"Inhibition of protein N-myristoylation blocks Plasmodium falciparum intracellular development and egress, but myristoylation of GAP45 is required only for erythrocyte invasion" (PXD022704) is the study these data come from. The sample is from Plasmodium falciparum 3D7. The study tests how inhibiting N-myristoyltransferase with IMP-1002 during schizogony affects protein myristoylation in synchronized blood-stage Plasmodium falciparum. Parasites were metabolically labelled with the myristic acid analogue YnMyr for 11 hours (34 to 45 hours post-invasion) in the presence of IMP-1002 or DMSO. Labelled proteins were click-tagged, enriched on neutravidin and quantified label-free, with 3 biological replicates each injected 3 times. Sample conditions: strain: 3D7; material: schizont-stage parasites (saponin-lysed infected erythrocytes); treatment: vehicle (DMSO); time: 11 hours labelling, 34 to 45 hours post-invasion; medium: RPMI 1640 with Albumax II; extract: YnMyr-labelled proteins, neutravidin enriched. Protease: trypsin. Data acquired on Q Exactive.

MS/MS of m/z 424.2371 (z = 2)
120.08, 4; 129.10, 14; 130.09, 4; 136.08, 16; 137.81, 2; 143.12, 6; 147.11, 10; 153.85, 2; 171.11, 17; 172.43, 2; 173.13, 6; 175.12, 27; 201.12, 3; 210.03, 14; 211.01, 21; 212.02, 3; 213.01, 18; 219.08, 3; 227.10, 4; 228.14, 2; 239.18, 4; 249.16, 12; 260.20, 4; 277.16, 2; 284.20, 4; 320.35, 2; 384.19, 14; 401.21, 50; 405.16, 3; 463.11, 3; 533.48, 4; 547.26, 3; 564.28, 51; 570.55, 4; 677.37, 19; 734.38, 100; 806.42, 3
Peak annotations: 136.08: Imm-Y, 143.12: a2, 171.11: b2, 175.12: y1, 227.10: internal-PE, 249.16: internal-LY-CO, 277.16: internal-LY, 284.20: b3, 384.19: y3-NH3, 401.21: y3, 547.26: y4-NH3, 564.28: y4, 677.37: y5, 734.38: y6
Possible identities:
* IGLYPER	almost certain
Modifications: none | Formula: C39H62N10O11 | Theoretical neutral mass: 846.4600 Da | Mass error: -0.4 ppm | Share of listed intensity explained: 71% | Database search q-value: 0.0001 | Protein match: Endoplasmic reticulum oxidoreductin, putative (PF3D7_1124000, Q8IIC3) | Taxon: Plasmodium falciparum | Observed mass: 846.460 Da | Stretches of unproven order: P5-E6